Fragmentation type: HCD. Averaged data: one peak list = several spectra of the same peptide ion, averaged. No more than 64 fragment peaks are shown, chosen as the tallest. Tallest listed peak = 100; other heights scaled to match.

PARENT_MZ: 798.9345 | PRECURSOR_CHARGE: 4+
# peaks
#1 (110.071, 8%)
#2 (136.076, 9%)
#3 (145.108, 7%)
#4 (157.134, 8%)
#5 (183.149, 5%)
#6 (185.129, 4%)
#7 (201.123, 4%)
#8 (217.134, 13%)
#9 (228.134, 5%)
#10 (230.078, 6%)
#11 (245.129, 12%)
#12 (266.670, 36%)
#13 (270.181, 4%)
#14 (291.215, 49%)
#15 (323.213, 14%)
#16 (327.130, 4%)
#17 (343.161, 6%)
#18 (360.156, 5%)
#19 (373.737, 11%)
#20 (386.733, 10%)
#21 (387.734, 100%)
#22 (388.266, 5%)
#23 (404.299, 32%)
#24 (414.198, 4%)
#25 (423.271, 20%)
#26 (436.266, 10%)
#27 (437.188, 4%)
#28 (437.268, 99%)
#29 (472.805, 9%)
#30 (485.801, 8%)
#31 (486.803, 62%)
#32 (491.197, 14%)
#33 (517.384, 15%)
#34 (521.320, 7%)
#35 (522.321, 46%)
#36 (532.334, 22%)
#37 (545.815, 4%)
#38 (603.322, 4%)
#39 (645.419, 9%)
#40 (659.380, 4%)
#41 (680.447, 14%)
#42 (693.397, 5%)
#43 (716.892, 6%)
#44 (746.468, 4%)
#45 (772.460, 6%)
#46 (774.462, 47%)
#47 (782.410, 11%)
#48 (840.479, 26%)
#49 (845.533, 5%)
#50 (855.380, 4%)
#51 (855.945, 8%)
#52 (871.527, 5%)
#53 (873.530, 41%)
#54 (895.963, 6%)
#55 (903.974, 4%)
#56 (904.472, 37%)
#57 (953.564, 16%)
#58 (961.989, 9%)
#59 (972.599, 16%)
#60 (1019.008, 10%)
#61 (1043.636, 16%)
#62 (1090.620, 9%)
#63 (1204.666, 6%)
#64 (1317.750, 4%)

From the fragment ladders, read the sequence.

With a charge of 4+, the precursor at m/z 798.9345 amounts to 3191.709 Da as a neutral molecule.

The y ions, taken from the C-terminus, build up from water plus a proton (19.018):
y1 291.215: +272.197 = K(+144.10)
y2 404.299: +113.084 = L/I
y3 517.384: +113.085 = L/I
y4 680.447: +163.063 = Y
y 840.479: +160.032 = a gap (could be C + G, in either order)
y 953.564: +113.085 = L/I
y 1090.620: +137.056 = H
y 1204.666: +114.046 = N
y 1317.750: +113.084 = L/I
What remains between the final y ion and the whole peptide (MH+)? 1874.97 = a gap, left open

b ladder, starting at 1.007 for a proton, read from the N-terminus:
b2 532.334: +531.327 = a gap (could be D + K(+144.10), after taking off the terminal +144.10, in either order)
b3 645.419: +113.085 = L/I
b4 774.462: +129.043 = E
b5 873.530: +99.068 = V
b6 972.599: +99.069 = V
b7 1043.636: +71.037 = A

Between the cleavages of b 1043.636 and y 1317.750, by the precursor mass: 832.34 = a gap, left open

So far the sequence reads {531.327}LEVVA{832.34}LNHL{160.032}YLLK[+144.1021], with masses in place of the unread parts. L stands for leucine or isoleucine, which have the same mass.

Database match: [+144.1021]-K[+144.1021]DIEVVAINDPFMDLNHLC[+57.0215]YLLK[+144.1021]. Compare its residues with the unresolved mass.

531.327: [+144.1021]-K[+144.1021]D, 531.326 by calculation
832.34: INDPFMD, 832.343 by calculation
160.032: C[+57.0215], 160.031 by calculation
The peptide's calculated mass is 3191.709 Da.

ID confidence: confident
Peak labels:
mz,ion
291.215,y1
404.299,y2
517.384,y3
680.447,y4
840.479,y5
953.564,y6
1090.620,y7
545.815,y7^2
1204.666,y8
1317.750,y9
659.380,y9^2
716.892,y10^2
782.410,y11^2
855.945,y12^2
904.472,y13^2
603.322,y13^3
961.989,y14^2
1019.008,y15^2
532.334,b2
266.670,b2^2
645.419,b3
323.213,b3^2
774.462,b4
387.734,b4^2
873.530,b5
437.268,b5^2
972.599,b6
486.803,b6^2
1043.636,b7
522.321,b7^2
693.397,b10^2
895.963,y13-NH3^2
746.468,a4
845.533,a5
157.134,internal AI-CO
185.129,internal AI
217.134,internal PF-CO
228.134,internal IN
230.078,internal ND
245.129,internal PF
270.181,internal VVA
327.130,internal NDP
343.161,internal IND
360.156,internal DPF
414.198,internal AIND
437.188,internal LC[+57.0215]Y
491.197,internal DPFM
110.071,imm. H
136.076,imm. Y
145.108,cleaved tag